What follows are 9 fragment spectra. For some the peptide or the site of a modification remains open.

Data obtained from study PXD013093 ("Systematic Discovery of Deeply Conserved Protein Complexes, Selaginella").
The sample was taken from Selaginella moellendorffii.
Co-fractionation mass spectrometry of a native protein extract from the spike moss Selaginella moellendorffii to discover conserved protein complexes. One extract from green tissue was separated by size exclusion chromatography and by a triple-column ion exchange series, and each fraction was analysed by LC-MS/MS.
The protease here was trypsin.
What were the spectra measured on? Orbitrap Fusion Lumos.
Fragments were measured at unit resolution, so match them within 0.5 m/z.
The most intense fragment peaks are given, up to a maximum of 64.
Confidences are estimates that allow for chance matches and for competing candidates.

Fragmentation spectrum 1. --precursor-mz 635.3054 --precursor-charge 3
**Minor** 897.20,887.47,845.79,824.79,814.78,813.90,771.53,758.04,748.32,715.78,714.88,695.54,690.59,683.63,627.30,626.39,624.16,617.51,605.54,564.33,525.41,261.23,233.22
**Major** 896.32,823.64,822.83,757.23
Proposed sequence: IFMFRPADGNETAGSYK
Estimated probability: 0.90
Mods: none; Calculated monoisotopic mass: 1902.8934 Da; Precursor error: +0.5 ppm; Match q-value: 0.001; Observed mass: 1902.894 Da; Specificity: one end was not made by the enzyme
Annotated peaks: 626.39 = y6; 683.63 = y13++; 757.23 = y14++; 822.83 = y15++; 896.32 = y16++; 261.23 = b2; 233.22 = a2

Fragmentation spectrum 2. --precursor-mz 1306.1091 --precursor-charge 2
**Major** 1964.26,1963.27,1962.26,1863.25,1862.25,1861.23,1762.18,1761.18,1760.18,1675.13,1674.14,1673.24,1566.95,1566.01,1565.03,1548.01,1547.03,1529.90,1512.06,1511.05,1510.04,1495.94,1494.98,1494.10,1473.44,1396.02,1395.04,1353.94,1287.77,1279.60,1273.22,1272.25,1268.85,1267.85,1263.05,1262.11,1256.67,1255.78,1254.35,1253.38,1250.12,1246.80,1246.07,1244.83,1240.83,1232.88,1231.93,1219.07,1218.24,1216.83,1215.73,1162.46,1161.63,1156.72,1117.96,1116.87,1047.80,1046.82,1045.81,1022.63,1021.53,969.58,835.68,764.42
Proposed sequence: SSGGPYVTTSYDYDAPIDEFGVIR at M+2
Estimated probability: 0.90
Mods: none; Calculated monoisotopic mass: 2608.1969 Da; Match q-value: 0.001; Observed mass: 2610.204 Da (M+2 peak)
Annotated peaks: 835.68 = y7; 1045.81 = y9; 1116.87 = y10; 1231.93 = y11; 1395.04 = y12; 1510.04 = y13; 1673.24 = y14; 1760.18 = y15; 1861.23 = y16; 1962.26 = y17; 1215.73 = b12; 1565.03 = b15; 1547.03 = b15-H2O; 1232.88 = y11 iso1; 1396.02 = y12 iso1; 1511.05 = y13 iso1; 1566.01 = b15 iso1; 1761.18 = y15 iso1

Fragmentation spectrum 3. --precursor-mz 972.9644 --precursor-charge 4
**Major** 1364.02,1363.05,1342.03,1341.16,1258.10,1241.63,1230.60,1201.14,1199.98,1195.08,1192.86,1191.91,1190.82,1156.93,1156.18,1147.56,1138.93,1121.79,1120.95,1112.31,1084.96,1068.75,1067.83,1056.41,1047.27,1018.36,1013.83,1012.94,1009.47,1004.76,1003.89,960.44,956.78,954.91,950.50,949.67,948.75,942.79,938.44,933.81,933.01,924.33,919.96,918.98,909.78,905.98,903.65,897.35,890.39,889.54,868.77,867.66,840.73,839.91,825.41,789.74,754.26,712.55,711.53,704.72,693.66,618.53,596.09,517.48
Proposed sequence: not identified
Observed mass: 3887.828 Da

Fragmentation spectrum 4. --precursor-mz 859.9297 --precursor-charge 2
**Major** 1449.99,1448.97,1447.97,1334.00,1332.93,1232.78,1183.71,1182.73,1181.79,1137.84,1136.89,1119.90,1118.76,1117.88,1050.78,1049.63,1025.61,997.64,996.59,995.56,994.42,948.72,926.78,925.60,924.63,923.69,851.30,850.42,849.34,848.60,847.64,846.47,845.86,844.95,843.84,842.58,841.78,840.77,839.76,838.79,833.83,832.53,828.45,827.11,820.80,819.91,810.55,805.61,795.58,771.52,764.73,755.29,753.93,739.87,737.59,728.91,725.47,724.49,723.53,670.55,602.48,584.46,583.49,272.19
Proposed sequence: PLYLDM[Oxidation]QATSPVDPR
Estimated probability: 0.90
Mods: oxidation on M6; Calculated monoisotopic mass: 1717.8345 Da; Precursor error: +6.0 ppm; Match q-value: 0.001; Source protein: cysteine desulfurase (SELMODRAFT_105841, D8S0K7); Protein's organism: Selaginella moellendorffii; Observed mass: 1717.845 Da
Annotated peaks: 272.19 = y2; 583.49 = y5; 670.55 = y6; 771.52 = y7; 842.58 = y8; 1117.88 = y10; 1232.78 = y11; 755.29 = y13++; 602.48 = b5; 948.72 = b8; 1049.63 = b9; 1136.89 = b10; 1332.93 = b12; 1447.97 = b13; 1118.76 = b10-H2O; 851.30 = parent-H2O++; 1050.78 = b9 iso1; 1119.90 = b10-H2O iso1; 1137.84 = b10 iso1; 1334.00 = b12 iso1; 1448.97 = b13 iso1

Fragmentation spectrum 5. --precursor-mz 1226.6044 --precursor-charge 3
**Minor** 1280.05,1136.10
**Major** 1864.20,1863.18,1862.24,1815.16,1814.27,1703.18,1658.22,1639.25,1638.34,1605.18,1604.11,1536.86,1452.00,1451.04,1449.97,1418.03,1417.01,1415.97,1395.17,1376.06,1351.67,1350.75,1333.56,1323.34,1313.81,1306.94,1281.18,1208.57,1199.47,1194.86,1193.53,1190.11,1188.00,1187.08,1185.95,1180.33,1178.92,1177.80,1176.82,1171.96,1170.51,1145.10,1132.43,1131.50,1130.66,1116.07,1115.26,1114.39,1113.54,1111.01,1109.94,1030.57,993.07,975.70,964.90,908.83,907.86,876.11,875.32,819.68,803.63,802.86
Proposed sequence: IPWDM[Oxidation]LNSWFQEQGLPLPDQSNSGVGMVFLPR at M+3
Estimated probability: 0.50
Close rivals: IPWDM[Oxidation]LNSWFQEQGLPLPDQSN[Deamidated]SGVGMVFLPR at M+2, probability 0.05; anything else, probability 0.45
Observed mass: 3676.791 Da (M+3 peak)
Annotated peaks, taking the likeliest candidate: 819.68 = y7; 975.70 = y9; 802.86 = y15++; 907.86 = y17++; 1351.67 = y24++; 1395.17 = y25++; 1350.75 = b23++; 1176.82 = y11 or y22-NH3++

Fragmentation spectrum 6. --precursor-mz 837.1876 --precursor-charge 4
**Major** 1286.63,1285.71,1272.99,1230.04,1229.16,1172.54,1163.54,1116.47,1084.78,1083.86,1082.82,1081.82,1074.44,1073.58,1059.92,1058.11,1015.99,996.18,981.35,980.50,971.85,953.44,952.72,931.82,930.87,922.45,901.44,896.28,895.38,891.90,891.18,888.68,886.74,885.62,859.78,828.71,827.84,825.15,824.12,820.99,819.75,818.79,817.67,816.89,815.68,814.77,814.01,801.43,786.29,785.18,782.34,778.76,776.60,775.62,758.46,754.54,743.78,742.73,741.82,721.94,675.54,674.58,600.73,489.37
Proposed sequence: no reliable match
Observed mass: 3344.721 Da

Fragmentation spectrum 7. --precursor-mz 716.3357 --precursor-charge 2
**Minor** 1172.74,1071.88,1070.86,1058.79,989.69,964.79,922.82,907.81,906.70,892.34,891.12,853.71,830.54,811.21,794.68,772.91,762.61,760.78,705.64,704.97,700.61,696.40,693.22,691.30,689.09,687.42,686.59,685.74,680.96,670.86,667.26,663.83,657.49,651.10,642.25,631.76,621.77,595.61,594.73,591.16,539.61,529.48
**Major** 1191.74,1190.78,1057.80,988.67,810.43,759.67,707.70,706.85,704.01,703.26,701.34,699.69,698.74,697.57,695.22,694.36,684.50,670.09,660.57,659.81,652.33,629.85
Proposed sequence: LQN[Deamidated]SGTYEYLDK
Estimated probability: 0.90
Mods: deamidation on N3; Calculated monoisotopic mass: 1430.6565 Da; Precursor error: +0.2 ppm; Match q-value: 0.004; Observed mass: 1430.657 Da
Annotated peaks: 830.54 = y6; 988.67 = y8; 1190.78 = y10; 1172.74 = y10-H2O; 1057.80 = b9 or y9-H2O; 707.70 = parent-H2O++; 989.69 = y8 iso1; 1191.74 = y10 iso1

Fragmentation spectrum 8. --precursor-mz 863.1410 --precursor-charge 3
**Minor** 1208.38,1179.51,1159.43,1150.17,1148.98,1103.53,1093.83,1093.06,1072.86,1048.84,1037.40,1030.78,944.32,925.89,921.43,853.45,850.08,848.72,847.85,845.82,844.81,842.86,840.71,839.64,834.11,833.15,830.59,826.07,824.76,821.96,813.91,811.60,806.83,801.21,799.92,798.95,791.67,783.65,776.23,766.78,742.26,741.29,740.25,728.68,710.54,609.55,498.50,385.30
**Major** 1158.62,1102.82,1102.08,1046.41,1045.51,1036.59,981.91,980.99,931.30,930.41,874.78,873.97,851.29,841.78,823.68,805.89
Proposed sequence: ATVLIETLPAVFQ[Deamidated]MHEILYELR
Estimated probability: 0.85
Close rivals: anything else, probability 0.15
Mods: deamidation on Q13; Calculated monoisotopic mass: 2586.3767 Da; Precursor error: +9.4 ppm; Observed mass: 2586.401 Da
Annotated peaks: 873.97 = y14++; 930.41 = y15++; 980.99 = y16++; 1045.51 = y17++; 1102.08 = y18++; 1158.62 = y19++; 1208.38 = y20++; 805.89 = y20+++; 385.30 = b4; 498.50 = b5; 1036.59 = y17-H2O++; 1093.06 = y18-H2O++

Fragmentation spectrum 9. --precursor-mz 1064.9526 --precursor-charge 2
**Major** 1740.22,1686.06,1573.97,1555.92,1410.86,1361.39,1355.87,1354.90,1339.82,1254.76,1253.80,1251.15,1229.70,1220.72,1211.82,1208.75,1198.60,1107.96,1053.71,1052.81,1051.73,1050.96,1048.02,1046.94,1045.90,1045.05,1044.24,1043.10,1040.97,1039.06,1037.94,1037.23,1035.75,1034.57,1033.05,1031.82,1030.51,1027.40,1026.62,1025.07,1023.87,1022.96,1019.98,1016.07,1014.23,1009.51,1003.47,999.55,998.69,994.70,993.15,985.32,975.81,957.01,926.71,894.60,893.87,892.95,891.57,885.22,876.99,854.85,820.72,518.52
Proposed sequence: not identified
Observed mass: 2127.891 Da